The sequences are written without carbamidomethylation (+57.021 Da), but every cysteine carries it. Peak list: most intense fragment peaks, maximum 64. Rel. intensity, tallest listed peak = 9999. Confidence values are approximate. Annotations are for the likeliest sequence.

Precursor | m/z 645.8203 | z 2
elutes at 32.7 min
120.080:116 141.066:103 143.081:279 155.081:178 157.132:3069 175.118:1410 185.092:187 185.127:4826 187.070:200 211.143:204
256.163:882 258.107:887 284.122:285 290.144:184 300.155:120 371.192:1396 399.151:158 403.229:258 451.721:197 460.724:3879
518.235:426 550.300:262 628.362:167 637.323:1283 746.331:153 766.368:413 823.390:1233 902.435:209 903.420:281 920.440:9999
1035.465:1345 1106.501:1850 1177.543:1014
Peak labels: no ion series assigned
Peptide call: unidentified

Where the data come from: Protein cleavage by trypsin. Spectra were recorded on Orbitrap Exploris 480 using HCD fragmentation.